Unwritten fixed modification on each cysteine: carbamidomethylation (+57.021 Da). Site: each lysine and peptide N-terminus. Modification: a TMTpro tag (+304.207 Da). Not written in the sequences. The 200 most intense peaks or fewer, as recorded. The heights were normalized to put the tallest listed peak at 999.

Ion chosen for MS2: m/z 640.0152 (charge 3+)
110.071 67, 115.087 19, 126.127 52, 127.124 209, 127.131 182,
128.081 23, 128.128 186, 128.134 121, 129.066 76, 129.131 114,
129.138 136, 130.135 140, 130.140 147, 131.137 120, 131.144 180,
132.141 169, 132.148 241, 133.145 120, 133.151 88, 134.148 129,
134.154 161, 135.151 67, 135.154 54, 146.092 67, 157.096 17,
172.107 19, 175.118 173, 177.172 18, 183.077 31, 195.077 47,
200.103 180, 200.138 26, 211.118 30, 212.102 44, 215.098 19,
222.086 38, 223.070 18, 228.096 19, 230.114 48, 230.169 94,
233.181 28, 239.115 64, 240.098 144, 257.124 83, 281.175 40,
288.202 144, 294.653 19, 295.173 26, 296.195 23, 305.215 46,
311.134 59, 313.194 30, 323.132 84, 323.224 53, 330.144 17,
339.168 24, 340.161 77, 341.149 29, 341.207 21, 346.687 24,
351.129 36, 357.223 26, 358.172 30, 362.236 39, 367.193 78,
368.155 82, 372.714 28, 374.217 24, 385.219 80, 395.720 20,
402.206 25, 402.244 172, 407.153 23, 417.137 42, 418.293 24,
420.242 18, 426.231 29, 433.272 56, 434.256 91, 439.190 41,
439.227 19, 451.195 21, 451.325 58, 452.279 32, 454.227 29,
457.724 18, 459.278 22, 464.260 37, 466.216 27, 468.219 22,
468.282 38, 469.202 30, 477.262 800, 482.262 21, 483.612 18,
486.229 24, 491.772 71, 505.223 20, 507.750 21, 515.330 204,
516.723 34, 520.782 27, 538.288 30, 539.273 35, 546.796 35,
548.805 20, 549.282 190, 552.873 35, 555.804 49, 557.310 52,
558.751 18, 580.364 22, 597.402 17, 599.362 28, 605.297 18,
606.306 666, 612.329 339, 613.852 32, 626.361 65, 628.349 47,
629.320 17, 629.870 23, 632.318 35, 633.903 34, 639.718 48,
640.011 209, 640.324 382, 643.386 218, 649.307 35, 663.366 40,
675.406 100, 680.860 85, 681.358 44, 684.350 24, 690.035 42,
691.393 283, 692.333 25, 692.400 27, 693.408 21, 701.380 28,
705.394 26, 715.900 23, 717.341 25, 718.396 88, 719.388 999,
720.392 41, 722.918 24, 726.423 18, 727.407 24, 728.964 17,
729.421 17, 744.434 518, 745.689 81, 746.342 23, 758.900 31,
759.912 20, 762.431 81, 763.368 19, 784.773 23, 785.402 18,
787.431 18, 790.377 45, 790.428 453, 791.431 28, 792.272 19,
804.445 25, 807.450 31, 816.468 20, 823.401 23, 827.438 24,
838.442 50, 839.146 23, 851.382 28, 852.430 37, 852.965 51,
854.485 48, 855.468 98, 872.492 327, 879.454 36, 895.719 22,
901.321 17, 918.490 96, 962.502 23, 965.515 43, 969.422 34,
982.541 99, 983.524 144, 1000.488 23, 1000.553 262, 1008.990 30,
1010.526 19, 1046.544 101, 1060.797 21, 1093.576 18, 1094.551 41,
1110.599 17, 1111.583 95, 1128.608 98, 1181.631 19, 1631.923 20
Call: EDGLAQQQTQLNLR
Match probability: 0.99
Molecular formula: C74[13C]7H137N23[15N]2O28
Calculated monoisotopic mass: 1917.0240 Da
Precursor error: -0.1 ppm
Explained intensity: 61%
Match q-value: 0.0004
Organism: Homo sapiens
Annotated peaks: [(126.127, "tag reporter"), (127.124, "tag reporter"), (127.131, "tag reporter"), (128.128, "tag reporter"), (128.134, "tag reporter"), (129.131, "tag reporter"), (129.138, "tag reporter"), (130.135, "tag reporter"), (130.140, "tag reporter"), (131.137, "tag reporter"), (131.144, "tag reporter"), (132.141, "tag reporter"), (132.148, "tag reporter"), (133.145, "tag reporter"), (133.151, "tag reporter"), (134.148, "tag reporter"), (134.154, "tag reporter"), (135.151, "tag reporter"), (135.154, "tag reporter"), (172.107, "internal-AQ-CO"), (175.118, "y1"), (200.103, "internal-AQ"), (212.102, "internal-QT-H2O"), (230.114, "internal-QT"), (257.124, "internal-QQ"), (288.202, "y2"), (305.215, "cleaved tag"), (340.161, "internal-QQT-H2O"), (358.172, "internal-QQT"), (385.219, "y3-NH3"), (402.244, "y3"), (434.256, "b1"), (486.229, "internal-QQQT"), (491.772, "y8-H2O++"), (515.330, "y4"), (549.282, "b2"), (555.804, "y9-H2O++"), (606.306, "b3"), (626.361, "y5-NH3"), (640.011, "precursor+++"), (643.386, "y5"), (691.393, "a4"), (692.400, "a4 iso1"), (693.408, "a4 iso2"), (701.380, "b4-H2O"), (719.388, "b4"), (720.392, "b4 iso1"), (726.423, "y6-H2O"), (727.407, "y6-NH3"), (744.434, "y6"), (762.431, "a5"), (790.428, "b5"), (791.431, "b5 iso1"), (854.485, "y7-H2O"), (855.468, "y7-NH3"), (872.492, "y7"), (918.490, "b6"), (982.541, "y8-H2O"), (983.524, "y8-NH3"), (1000.553, "y8"), (1046.544, "b7"), (1110.599, "y9-H2O"), (1111.583, "y9-NH3"), (1128.608, "y9"), (1181.631, "y10-H2O")]

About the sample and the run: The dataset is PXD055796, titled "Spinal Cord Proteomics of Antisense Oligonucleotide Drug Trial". This sample is of Homo sapiens origin. Recorded for this sample: run type: fraction series; material: spinal cord tissue; extract: high-pH reversed-phase peptide fraction; fraction: 54. Proteins were cut into peptides with trypsin. Instrument used: Orbitrap Astral. Fragmentation used: HCD.